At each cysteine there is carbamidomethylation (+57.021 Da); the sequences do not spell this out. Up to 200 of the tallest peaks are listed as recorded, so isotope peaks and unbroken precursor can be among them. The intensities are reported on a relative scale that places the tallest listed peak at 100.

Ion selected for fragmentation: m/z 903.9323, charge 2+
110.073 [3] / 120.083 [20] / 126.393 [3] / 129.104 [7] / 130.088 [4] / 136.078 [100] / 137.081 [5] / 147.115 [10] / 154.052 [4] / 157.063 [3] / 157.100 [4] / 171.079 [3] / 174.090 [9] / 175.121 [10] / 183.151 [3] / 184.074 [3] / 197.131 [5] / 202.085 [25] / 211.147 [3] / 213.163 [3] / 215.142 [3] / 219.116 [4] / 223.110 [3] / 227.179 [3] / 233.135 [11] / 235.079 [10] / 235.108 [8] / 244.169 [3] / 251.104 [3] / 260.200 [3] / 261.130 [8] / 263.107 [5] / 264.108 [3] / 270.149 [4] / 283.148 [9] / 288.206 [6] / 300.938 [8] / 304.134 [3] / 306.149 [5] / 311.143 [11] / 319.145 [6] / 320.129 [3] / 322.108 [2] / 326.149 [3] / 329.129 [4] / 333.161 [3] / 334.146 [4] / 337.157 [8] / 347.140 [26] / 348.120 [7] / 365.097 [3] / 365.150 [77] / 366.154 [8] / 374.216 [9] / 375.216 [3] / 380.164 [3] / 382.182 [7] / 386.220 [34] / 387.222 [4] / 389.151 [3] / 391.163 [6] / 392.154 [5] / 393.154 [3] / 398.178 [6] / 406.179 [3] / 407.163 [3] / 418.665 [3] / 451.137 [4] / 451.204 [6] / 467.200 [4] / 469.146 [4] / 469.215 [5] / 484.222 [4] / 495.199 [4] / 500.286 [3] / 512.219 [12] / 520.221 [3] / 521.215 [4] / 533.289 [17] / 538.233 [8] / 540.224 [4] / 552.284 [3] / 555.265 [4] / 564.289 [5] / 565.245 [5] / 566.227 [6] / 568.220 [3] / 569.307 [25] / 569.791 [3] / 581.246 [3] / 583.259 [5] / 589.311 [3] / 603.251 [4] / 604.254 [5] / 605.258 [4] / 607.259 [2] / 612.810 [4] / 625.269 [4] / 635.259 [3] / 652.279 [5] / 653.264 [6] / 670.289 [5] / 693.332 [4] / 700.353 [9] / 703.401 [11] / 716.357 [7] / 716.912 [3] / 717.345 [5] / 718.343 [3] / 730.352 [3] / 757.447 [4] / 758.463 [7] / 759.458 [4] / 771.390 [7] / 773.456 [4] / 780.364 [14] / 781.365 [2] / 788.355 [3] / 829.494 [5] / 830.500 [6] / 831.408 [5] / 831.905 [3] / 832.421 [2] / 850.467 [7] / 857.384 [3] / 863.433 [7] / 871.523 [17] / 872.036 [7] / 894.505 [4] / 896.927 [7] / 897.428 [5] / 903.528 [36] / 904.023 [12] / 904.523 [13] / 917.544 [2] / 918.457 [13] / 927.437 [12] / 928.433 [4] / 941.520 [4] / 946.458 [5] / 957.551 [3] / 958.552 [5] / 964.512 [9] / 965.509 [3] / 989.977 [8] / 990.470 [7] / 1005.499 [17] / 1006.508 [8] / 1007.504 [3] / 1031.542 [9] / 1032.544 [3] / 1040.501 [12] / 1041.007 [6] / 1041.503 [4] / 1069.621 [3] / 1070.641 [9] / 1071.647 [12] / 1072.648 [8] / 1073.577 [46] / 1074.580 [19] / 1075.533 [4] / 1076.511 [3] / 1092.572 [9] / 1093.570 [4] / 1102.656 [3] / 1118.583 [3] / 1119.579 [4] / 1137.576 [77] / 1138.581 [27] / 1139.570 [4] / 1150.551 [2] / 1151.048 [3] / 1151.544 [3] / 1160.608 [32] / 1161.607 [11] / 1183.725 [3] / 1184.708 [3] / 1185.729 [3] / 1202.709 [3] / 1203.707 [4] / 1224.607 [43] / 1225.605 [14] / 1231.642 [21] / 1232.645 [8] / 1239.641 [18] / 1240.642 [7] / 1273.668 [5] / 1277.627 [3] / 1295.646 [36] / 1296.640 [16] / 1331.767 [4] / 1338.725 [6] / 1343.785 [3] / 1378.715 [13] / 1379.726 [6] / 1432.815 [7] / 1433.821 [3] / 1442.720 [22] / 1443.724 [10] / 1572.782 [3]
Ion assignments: y1 at 175.12 | y2 at 288.21 | y4 at 564.29 | y5 at 693.33 | y6 at 780.36 | y7 at 927.44 | y9 at 1137.58 | y10 at 1224.61 | y10++ at 612.81 | y11 at 1295.65 | y12 at 1442.72 | b2 at 202.09 | b3 at 365.15 | b4 at 512.22 | b5 at 583.26 | b6 at 670.29 | y4-CH4SO at 500.29 | y7-CH4SO at 863.43 | y9-CH4SO at 1073.58 | y10-CH4SO at 1160.61 | y11-CH4SO at 1231.64 | y11-H2O at 1277.63 | y12-CH4SO at 1378.72 | b2-H2O at 184.07 | b3-H2O at 347.14 | b3-NH3 at 348.12 | b4-NH3 at 495.20 | b5-H2O at 565.25 | b5-NH3 at 566.23 | b6-H2O at 652.28 | b6-NH3 at 653.26 | a2 at 174.09 | a3 at 337.16 | a4 at 484.22 | a5 at 555.27 | int(PL-CO) at 183.15 | int(PL) at 211.15 | int(FA) at 219.12 | int(SY-CO) at 223.11 | int(FS) at 235.11 | int(SY) at 251.10 | int(YF-CO) at 283.15 | int(FAS) at 306.15 | int(YF) at 311.14 | int(SYF-H2O) at 380.16 | int(YFA) at 382.18 | int(SYF) at 398.18 | int(SYFA) at 469.22 | F immonium at 120.08 | Y immonium at 136.08 | Y immonium 13C at 137.08 | b3 13C at 366.15 | y6 13C at 781.37 | y7 13C at 928.43 | y9-CH4SO 13C at 1074.58 | y9 13C at 1138.58 | y10-CH4SO 13C at 1161.61 | y10 13C at 1225.61 | y11-CH4SO 13C at 1232.65 | y11 13C at 1296.64 | y12-CH4SO 13C at 1379.73 | y12 13C at 1443.72
Sequence: NSYFASPLFSEM(ox)ELR - 99%
Modified residues: oxidation on M12
Elemental formula: C81H119N19O26S
Mass error: +11.4 ppm
Explained intensity: 52%
Stretches of unproven order: N1-S2, P7-L8, M12-E13

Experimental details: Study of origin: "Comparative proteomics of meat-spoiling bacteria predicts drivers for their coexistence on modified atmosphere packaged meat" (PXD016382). Recorded for this sample: material: bacterial cells; medium: meat simulation medium; time: exponential growth phase. The protease here was trypsin. Acquired on Q Exactive HF-X with HCD.